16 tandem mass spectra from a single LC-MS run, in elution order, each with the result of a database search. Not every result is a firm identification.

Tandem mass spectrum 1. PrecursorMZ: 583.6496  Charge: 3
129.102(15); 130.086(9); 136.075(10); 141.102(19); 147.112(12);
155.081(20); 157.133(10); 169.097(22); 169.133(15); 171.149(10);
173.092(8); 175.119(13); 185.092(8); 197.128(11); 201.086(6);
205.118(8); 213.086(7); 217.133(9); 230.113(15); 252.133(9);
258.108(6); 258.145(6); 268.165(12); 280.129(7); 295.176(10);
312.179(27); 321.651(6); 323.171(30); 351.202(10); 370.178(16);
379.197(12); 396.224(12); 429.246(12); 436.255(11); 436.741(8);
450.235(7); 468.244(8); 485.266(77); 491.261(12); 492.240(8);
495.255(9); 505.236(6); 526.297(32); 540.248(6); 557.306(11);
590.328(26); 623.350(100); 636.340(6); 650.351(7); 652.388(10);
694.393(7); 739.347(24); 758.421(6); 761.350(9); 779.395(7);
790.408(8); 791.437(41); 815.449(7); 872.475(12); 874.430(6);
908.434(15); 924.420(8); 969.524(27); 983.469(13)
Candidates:
  EAPVAPAPGPAPAPPPGQK - 99%
Fragment annotation: y1-H2O at 129.102, y1-NH3 at 130.086, y1 at 147.112, a2 at 173.092, b2 at 201.086, int(PGP) at 252.133, y2-NH3 at 258.145, int(APV) at 268.165, b3-H2O at 280.129, y6++ at 312.179, int(PAPG) at 323.171, b4-H2O at 379.197, y8++ at 396.224, y4 at 429.246, int(PVAPA) at 436.255, b5-H2O at 450.235, b5 at 468.244, int(PAPGPA) at 491.261, y5 at 526.297, y12++ at 557.306, y6 at 623.350, b7 at 636.340, y7 at 694.393, b9 at 790.408, y8 at 791.437

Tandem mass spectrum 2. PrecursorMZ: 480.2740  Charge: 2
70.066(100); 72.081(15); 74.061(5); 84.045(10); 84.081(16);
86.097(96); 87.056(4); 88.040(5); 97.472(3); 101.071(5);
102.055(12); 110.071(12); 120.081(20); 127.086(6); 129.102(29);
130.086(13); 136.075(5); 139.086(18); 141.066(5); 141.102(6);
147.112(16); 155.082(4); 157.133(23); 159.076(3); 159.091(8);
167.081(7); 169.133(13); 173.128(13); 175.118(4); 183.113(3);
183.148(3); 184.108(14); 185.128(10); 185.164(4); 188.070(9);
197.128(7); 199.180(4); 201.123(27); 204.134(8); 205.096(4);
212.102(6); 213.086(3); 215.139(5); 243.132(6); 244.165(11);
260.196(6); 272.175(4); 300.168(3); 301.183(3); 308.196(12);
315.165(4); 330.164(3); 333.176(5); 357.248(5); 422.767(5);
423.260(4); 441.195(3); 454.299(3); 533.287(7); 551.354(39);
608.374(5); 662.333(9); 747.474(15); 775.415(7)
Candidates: not identified

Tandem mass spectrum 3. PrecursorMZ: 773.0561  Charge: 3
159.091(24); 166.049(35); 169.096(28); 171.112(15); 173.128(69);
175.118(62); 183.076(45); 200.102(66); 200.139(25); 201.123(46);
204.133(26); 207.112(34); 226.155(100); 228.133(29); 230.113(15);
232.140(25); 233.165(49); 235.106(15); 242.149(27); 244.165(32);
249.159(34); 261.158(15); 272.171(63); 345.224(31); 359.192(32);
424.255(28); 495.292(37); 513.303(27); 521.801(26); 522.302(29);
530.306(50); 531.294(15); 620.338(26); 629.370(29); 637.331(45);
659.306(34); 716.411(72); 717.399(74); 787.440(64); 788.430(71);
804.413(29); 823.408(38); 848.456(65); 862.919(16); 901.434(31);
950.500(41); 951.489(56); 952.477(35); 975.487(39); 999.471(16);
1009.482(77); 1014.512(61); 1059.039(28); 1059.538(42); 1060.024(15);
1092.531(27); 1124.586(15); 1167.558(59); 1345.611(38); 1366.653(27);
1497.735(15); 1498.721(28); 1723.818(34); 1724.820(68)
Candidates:
  AQPAPKPEPSFSEYASVQVQ[Deamidated]R - 30%
  AQPAPKPEPSFSEYASVQ[Deamidated]VQR - 20%
Positional isomers that this scan does not fully resolve.
Fragment annotation under the best match: y1 at 175.118, b2-NH3 at 183.076, b2 at 200.102, y6++ at 359.192, y4 at 531.294, int(PAPKPE) at 620.338, y6 at 717.399, y7 at 788.430, y15++ at 862.919, y8 at 951.489, y17++ at 975.487, y19++ at 1059.538, y10 at 1167.558, b13 at 1366.653, y13 at 1498.721, y15 at 1724.820

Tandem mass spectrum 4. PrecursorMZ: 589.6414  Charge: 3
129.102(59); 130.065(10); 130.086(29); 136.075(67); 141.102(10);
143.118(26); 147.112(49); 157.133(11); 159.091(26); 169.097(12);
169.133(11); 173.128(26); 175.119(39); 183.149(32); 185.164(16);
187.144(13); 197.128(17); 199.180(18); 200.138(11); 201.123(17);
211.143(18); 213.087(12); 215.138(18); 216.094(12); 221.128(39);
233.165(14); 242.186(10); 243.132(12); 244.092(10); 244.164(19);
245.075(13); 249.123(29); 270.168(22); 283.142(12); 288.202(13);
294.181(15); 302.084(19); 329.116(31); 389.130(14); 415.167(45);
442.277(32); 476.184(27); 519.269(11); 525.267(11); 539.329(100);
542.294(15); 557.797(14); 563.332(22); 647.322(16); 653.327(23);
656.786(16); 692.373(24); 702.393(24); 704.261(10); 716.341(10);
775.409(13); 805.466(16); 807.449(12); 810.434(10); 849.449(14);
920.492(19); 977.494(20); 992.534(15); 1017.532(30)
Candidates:
  [Carbamidomethyl]-VPVGDQPPDIEFQIR - 30%
  VPVGD[Carbamidomethyl]QPPDIEFQIR - 20%
Positional isomers that this scan does not fully resolve.
Fragment annotation under the best match: a1 at 129.102, y1 at 175.119, y2 at 288.202, b5 at 525.267, y9++ at 557.797, y4 at 563.332, b6 at 653.327, y5 at 692.373, y6 at 805.466, y7 at 920.492, y8 at 1017.532

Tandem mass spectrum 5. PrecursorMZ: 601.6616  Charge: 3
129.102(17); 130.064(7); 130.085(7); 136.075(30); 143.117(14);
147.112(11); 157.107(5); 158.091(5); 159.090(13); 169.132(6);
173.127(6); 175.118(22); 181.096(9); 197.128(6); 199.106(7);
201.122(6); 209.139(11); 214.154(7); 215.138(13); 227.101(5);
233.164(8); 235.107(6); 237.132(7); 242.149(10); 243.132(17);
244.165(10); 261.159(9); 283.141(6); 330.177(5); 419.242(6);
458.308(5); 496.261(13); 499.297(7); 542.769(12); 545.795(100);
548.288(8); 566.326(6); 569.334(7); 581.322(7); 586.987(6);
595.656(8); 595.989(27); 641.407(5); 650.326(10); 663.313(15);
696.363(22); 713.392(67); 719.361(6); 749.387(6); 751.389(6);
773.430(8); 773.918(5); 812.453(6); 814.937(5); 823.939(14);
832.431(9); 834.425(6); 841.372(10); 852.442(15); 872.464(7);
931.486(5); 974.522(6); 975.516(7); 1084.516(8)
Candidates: no peptide assigned

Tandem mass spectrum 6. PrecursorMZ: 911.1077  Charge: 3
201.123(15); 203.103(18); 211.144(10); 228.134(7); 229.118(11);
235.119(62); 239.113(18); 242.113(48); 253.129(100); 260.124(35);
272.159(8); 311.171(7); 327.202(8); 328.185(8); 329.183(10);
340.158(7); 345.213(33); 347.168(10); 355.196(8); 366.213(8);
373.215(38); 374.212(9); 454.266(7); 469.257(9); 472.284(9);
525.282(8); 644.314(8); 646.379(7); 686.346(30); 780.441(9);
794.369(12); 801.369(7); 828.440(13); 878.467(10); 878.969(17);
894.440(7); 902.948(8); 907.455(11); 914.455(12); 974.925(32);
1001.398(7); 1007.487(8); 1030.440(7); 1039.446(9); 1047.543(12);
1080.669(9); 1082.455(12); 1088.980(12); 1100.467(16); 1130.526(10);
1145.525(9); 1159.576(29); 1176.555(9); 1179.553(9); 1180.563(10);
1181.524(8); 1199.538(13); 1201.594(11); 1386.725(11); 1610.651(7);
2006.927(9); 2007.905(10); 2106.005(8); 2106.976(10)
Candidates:
  TVAGIIVEPIQSEGGDNH[Carbamidomethyl]ASDDFFR - 25%
Fragment annotation: b2 at 201.123, b3 at 272.159, b4-H2O at 311.171, b4 at 329.183, y3 at 469.257, y17++ at 974.925, y18-H2O++ at 1030.440, y18++ at 1039.446, y19++ at 1088.980, y20++ at 1145.525, y14 at 1610.651

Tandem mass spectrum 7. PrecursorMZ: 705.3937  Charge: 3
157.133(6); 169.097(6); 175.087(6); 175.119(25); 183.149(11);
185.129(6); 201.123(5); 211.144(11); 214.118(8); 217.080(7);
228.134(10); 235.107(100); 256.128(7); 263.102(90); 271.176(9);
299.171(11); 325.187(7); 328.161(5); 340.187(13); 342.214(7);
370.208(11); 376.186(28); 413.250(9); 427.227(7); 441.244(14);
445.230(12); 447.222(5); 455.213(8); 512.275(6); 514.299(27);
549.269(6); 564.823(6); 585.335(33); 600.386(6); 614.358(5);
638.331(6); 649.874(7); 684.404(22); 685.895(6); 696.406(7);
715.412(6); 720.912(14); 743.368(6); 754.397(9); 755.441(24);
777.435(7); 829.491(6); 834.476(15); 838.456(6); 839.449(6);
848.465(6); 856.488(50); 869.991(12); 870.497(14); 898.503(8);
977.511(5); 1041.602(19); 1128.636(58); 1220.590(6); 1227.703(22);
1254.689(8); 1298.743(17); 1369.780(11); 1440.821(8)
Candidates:
  DFLAGGIAAAVSK[Carbamidomethyl]TAVAPIER - 90%
Fragment annotation: int(LA-CO) at 157.133, int(AP) at 169.097, y1 at 175.119, int(PI-CO) at 183.149, int(LA) at 185.129, int(PI) at 211.144, int(AAA) at 214.118, int(GGI) at 228.134, a2 at 235.107, b2 at 263.102, int(LAGG) at 299.171, int(PIE) at 340.187, b3 at 376.186, b4 at 447.222, y4 at 514.299, y10++ at 564.823, y5 at 585.335, y11++ at 614.358, y12++ at 649.874, y6 at 684.404, y14++ at 720.912, y7 at 755.441, y17++ at 834.476, y8 at 856.488, y18++ at 869.991, y18++ isotope at 870.497, y9 at 1041.602, y10 at 1128.636, y11 at 1227.703, y12 at 1298.743, y13 at 1369.780, y14 at 1440.821

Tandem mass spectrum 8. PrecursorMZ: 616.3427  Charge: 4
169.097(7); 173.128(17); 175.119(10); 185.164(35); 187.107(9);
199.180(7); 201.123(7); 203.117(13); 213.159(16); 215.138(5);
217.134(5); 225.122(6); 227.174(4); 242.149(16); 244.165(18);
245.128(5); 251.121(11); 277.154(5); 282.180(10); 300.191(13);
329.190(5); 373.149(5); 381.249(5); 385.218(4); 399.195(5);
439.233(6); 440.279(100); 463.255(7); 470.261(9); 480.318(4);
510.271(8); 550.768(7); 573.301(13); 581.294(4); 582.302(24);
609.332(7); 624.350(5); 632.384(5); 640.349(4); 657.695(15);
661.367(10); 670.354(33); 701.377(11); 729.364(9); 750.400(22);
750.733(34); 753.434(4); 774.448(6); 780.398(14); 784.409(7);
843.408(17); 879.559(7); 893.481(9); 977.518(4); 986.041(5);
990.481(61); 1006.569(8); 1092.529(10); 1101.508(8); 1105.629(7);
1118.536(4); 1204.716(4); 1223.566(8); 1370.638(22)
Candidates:
  IVFMTTNYIDRLDPALIRPGR as its M+1 isotope - 90%
Fragment annotation: y1 at 175.119, a2 at 185.164, b2 at 213.159, int(PAL) at 282.180, y3 at 329.190, int(IDR) at 385.218, y8++ at 440.279, y11++ at 632.384, y17+++ at 657.695, y18+++ at 701.377, y19+++ at 750.400, y19+++ isotope at 750.733, y8 at 879.559, y17++ at 986.041

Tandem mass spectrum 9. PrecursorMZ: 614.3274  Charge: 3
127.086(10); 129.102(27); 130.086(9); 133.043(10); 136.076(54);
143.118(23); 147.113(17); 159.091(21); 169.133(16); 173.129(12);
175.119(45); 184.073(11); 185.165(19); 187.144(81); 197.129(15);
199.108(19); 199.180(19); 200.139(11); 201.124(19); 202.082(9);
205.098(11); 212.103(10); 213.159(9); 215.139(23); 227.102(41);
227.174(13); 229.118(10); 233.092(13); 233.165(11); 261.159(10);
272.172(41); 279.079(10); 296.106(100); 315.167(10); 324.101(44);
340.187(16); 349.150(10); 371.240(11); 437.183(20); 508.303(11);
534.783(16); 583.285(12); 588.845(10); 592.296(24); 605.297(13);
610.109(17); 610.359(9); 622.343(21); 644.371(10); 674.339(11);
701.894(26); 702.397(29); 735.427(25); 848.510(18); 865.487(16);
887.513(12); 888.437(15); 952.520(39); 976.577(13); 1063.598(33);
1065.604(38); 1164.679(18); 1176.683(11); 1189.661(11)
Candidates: unknown

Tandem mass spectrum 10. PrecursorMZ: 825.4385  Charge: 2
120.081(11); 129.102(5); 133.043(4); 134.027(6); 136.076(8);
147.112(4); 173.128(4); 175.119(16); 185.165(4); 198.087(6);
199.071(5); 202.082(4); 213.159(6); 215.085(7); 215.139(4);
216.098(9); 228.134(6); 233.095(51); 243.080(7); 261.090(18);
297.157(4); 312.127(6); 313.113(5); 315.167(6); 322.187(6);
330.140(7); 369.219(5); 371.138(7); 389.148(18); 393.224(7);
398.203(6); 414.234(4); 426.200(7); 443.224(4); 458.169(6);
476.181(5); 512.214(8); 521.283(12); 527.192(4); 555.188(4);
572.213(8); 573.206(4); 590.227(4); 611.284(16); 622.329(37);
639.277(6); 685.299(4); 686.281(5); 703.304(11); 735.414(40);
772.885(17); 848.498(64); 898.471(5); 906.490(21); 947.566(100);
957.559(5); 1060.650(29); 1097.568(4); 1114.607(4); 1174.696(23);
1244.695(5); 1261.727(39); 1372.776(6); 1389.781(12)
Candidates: no reliable match

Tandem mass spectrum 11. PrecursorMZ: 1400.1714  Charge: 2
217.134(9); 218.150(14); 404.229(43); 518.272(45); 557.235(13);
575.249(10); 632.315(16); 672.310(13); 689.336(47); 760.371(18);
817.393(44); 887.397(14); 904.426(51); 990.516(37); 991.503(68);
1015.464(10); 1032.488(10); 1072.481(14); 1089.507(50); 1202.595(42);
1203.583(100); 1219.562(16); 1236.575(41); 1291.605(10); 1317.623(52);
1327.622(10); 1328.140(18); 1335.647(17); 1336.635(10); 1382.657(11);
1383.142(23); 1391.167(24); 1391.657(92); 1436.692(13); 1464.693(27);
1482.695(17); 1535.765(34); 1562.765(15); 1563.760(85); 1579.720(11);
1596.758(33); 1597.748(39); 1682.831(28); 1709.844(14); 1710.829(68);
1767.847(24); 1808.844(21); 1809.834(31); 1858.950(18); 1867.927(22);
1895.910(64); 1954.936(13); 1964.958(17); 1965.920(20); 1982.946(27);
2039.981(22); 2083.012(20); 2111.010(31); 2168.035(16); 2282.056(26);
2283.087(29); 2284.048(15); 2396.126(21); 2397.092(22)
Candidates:
  SGPFGQ[Deamidated]IFRPDNFVFGQSGAGNNWAK - 90%
Fragment annotation: y2 at 218.150, y3 at 404.229, y4 at 518.272, b6-H2O at 557.235, b6 at 575.249, y5 at 632.315, y6-NH3 at 672.310, y6 at 689.336, y7 at 760.371, y8 at 817.393, y9-NH3 at 887.397, y9 at 904.426, b9 at 991.503, y10-NH3 at 1015.464, y10 at 1032.488, y11-NH3 at 1072.481, y11 at 1089.507, b11 at 1203.583, y12-NH3 at 1219.562, y12 at 1236.575, b24++ at 1291.605, b12 at 1317.623, y24++ at 1328.140, y13 at 1335.647, precursor-H2O++ at 1391.167, precursor-NH3++ at 1391.657, a13 at 1436.692, b13 at 1464.693, y14 at 1482.695, a14 at 1535.765, b14 at 1563.760, y15-NH3 at 1579.720, y15 at 1596.758, y15 isotope at 1597.748, a15 at 1682.831, b15 at 1710.829, b16 at 1767.847, y17 at 1808.844, y17 isotope at 1809.834, b17 at 1895.910, a18 at 1954.936, y18 at 1964.958, b18-NH3 at 1965.920, b18 at 1982.946, b19 at 2039.981, a20 at 2083.012, b20 at 2111.010, b21 at 2168.035, b22 at 2282.056, b23 at 2396.126

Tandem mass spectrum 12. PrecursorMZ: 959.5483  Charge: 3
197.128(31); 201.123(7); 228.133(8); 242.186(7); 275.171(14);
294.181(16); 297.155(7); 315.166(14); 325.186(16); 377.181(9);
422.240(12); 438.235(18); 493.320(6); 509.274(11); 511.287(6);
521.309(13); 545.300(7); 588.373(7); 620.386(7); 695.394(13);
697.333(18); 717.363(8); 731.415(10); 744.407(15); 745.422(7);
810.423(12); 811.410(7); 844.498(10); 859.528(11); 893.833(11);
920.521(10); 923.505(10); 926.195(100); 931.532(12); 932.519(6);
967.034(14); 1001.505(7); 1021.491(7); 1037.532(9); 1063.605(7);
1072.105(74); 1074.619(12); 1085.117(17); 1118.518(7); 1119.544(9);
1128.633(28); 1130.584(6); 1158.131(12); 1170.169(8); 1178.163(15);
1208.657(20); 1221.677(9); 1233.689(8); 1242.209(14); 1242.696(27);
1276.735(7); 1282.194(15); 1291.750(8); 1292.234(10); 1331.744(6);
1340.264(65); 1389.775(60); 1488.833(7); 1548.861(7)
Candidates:
  VPPVQVSPLIKFGRYSALIIGMAYGAK as its M+1 isotope - 99%
Fragment annotation: b2 at 197.128, y2-NH3 at 201.123, y3 at 275.171, b3 at 294.181, int(QVS-H2O) at 297.155, int(QVS) at 315.166, int(PVQ) at 325.186, int(PPVQ) at 422.240, y4 at 438.235, y5 at 509.274, int(PVQVS) at 511.287, b5 at 521.309, b6 at 620.386, y7 at 697.333, y8 at 810.423, b17++ at 920.521, y9 at 923.505, y26+++ at 926.195, y20++ at 1085.117, y21++ at 1128.633, y22++ at 1178.163, y23-NH3++ at 1233.689, y23++ at 1242.209, y24++ at 1291.750, b24-H2O++ at 1292.234, y25-NH3++ at 1331.744, y25++ at 1340.264

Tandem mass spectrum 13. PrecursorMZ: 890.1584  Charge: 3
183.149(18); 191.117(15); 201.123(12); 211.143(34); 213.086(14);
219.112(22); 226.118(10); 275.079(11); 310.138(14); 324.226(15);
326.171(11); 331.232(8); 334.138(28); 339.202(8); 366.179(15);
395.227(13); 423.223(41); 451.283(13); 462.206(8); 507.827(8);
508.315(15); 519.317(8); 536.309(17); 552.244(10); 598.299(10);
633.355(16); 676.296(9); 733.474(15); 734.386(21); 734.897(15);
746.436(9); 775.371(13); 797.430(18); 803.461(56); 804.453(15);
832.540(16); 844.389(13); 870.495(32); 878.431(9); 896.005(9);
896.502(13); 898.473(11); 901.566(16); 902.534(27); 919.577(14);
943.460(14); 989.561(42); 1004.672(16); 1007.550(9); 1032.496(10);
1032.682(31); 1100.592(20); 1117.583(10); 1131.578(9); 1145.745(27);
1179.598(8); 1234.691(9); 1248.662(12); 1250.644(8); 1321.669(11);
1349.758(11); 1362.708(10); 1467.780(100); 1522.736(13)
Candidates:
  VPPRGIIVSIIC[Carbamidomethyl]NMQSVGLNSTALK as its M+1 isotope - 98%
Fragment annotation: y3 at 331.232, b9-H2O++ at 451.283, b10-H2O++ at 507.827, b10-NH3++ at 508.315, y5 at 519.317, y6 at 633.355, b7 at 733.474, y7 at 746.436, y8 at 803.461, b8 at 832.540, b9-H2O at 901.566, y9 at 902.534, b9 at 919.577, y10 at 989.561, y11-NH3 at 1100.592, b11 at 1145.745, y12 at 1248.662, y13 at 1362.708, y14 at 1522.736

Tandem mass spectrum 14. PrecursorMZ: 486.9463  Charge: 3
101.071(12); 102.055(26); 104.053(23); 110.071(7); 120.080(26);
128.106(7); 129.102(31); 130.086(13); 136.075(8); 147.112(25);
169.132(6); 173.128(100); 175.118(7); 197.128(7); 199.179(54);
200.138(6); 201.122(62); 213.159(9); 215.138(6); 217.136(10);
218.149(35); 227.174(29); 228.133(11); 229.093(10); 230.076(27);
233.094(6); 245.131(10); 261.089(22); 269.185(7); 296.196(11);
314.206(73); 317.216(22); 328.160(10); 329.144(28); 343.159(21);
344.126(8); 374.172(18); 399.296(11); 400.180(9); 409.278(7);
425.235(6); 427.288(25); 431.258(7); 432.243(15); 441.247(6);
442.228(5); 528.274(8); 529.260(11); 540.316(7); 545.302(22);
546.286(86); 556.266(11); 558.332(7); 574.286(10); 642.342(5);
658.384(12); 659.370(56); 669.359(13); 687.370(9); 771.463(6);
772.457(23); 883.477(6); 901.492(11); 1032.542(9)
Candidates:
  TVLIMELINN[Deamidated]VAK - 85%
  TVLIMELIN[Deamidated]NVAK - 10%
Positional isomers that this scan does not fully resolve.
Fragment annotation under the best match: immonium E at 102.055, immonium M at 104.053, y1-H2O at 129.102, y1-NH3 at 130.086, y1 at 147.112, a2 at 173.128, int(LI-CO) at 199.179, y2-H2O at 200.138, b2 at 201.122, int(VL) at 213.159, int(IM-CO) at 217.136, y2 at 218.149, int(LI) at 227.174, int(IN) at 228.133, int(NN[Deamidated]) at 230.076, int(ME-CO) at 233.094, int(IM) at 245.131, int(ME) at 261.089, b3-H2O at 296.196, b3 at 314.206, y3 at 317.216, int(NN[Deamidated]V) at 329.144, int(INN[Deamidated]) at 343.159, int(IME) at 374.172, a4 at 399.296, int(NN[Deamidated]VA) at 400.180, b4-H2O at 409.278, b4 at 427.288, y4 at 432.243, int(INN[Deamidated]V) at 442.228, y5-NH3 at 529.260, b5-H2O at 540.316, y5 at 546.286, b5 at 558.332, y6-NH3 at 642.342, y6 at 659.370, b6-H2O at 669.359, b6 at 687.370, y7 at 772.457, y8-H2O at 883.477, y8 at 901.492, y9 at 1032.542

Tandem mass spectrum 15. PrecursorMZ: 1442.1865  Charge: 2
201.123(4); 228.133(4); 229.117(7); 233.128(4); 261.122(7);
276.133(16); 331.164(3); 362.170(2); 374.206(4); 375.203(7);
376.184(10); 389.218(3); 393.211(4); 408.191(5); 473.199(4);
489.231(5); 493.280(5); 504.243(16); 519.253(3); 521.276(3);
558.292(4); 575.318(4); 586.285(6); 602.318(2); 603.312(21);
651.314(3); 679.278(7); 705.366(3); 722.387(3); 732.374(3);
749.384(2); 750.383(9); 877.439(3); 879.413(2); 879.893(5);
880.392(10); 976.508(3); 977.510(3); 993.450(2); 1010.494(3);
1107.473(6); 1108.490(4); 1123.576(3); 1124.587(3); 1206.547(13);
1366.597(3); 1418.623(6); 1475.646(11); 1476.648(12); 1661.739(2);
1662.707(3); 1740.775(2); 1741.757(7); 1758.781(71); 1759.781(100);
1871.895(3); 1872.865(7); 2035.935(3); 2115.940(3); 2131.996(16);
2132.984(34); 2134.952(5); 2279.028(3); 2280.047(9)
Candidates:
  DLFQVFPYIPWGPDVNNTVC[Carbamidomethyl]TNER as its M+2 isotope - 99%
Fragment annotation: a2 at 201.123, int(QV) at 228.133, b2 at 229.117, int(PY-CO) at 233.128, int(PY) at 261.122, int(FQ) at 276.133, int(PYI) at 374.206, int(FQV) at 375.203, b3 at 376.184, int(LFQ) at 389.218, int(FPY) at 408.191, b4 at 504.243, y4 at 519.253, int(FPYI) at 521.276, a5 at 575.318, b5-NH3 at 586.285, b5 at 603.312, y5 at 679.278, a6 at 722.387, b6-H2O at 732.374, b6 at 750.383, y15++ at 879.893, y15++ isotope at 880.392, y8 at 993.450, b8 at 1010.494, y9 at 1107.473, b9 at 1123.576, b9 isotope at 1124.587, y10 at 1206.547, y12 at 1418.623, y13 at 1475.646, y13 isotope at 1476.648, y14 at 1661.739, y15-H2O at 1740.775, y15-NH3 at 1741.757, y15 at 1758.781, y15 isotope at 1759.781, y18 at 2131.996, y18 isotope at 2132.984, y19 at 2279.028, y19 isotope at 2280.047

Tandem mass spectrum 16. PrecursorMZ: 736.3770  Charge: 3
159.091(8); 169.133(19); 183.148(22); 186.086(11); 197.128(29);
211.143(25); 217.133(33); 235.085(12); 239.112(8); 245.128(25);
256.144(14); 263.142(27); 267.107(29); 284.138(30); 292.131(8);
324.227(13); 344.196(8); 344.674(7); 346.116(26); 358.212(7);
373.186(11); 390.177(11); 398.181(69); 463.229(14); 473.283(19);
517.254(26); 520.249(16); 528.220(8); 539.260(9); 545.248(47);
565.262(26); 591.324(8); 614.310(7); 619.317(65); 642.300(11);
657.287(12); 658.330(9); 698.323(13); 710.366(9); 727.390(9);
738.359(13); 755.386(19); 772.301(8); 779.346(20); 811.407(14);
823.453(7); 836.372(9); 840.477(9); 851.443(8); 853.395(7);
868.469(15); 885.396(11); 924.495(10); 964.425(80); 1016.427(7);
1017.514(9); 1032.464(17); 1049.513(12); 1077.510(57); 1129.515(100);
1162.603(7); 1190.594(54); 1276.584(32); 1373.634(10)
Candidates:
  HEPVGVC[Carbamidomethyl]GQIIPWNFPLLM - 99%
Fragment annotation: immonium W at 159.091, a2 at 239.112, y2 at 263.142, b2 at 267.107, int(IIP) at 324.227, int(C[Carbamidomethyl]GQ) at 346.116, y3-H2O at 358.212, b7++ at 390.177, int(PWN) at 398.181, b4 at 463.229, b5 at 520.249, b10++ at 539.260, int(PWNF) at 545.248, a6 at 591.324, b6 at 619.317, int(PWNFP) at 642.300, int(PWNFPL) at 755.386, b7 at 779.346, b8 at 836.372, b9 at 964.425, y8 at 1017.514, a10 at 1049.513, b10 at 1077.510, a11 at 1162.603, b11 at 1190.594

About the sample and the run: Sample: Mus musculus. The sample: genotype: wild type. The digest was prepared with trypsin. Which instrument and fragmentation? Q Exactive Plus and HCD.